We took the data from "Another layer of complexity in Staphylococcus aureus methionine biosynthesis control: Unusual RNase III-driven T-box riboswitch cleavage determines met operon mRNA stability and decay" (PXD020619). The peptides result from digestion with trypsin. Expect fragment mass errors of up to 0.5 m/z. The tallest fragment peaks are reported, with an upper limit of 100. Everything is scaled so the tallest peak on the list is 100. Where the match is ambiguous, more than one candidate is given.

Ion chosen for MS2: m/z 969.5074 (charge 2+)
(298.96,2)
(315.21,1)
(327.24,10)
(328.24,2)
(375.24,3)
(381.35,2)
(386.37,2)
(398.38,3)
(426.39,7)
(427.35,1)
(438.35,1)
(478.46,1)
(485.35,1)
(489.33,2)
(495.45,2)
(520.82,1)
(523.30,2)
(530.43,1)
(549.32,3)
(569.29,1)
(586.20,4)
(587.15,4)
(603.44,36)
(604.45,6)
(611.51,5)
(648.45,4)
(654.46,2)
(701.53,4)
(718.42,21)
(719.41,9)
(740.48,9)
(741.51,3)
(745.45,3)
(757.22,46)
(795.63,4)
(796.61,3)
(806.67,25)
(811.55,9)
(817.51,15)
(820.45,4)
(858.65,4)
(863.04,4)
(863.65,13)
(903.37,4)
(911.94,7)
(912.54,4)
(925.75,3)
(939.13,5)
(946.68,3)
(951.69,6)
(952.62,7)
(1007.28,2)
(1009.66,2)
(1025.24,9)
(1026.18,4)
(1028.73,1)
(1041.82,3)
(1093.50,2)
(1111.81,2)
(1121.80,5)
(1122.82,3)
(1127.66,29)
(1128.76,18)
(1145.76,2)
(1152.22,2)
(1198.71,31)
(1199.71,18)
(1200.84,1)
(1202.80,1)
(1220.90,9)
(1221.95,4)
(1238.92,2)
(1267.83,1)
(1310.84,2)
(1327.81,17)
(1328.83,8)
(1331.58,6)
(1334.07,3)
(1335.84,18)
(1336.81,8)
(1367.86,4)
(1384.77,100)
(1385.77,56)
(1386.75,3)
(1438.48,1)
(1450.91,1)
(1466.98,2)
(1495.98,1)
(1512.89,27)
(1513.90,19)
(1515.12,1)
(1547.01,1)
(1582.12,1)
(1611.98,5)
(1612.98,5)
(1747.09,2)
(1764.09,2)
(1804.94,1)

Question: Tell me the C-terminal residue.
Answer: Residue: arginine (R).

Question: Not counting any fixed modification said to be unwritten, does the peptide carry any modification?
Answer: Nope.

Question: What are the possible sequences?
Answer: VNIVKGEAYFVDNNSLR
P(correct): 0.99

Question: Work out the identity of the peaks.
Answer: b(3) at 327.24 | y(3) at 375.24 | a(4) at 398.38 | b(4) at 426.39 | b(4) M+1 at 427.35 | y(4) at 489.33 | y(5) at 603.44 | y(5) M+1 at 604.45 | b(6) at 611.51 | y(6)-NH3 at 701.53 | y(6) at 718.42 | y(6) M+1 at 719.41 | b(7) at 740.48 | b(7) M+1 at 741.51 | y(13)²⁺ at 757.22 | y(14)²⁺ at 806.67 | b(8) at 811.55 | y(7) at 817.51 | y(15)²⁺ at 863.04 | b(10) at 1121.80 | b(10) M+1 at 1122.82 | y(9) at 1127.66 | y(9) M+1 at 1128.76 | y(10) at 1198.71 | y(10) M+1 at 1199.71 | b(11)-H2O at 1202.80 | b(11) at 1220.90 | b(11) M+1 at 1221.95 | y(11) at 1327.81 | y(11) M+1 at 1328.83 | b(12) at 1335.84 | b(12) M+1 at 1336.81 | y(12)-NH3 at 1367.86 | y(12) at 1384.77 | y(12) M+1 at 1385.77 | y(13) at 1512.89 | y(13) M+1 at 1513.90 | y(14) at 1611.98 | y(14) M+1 at 1612.98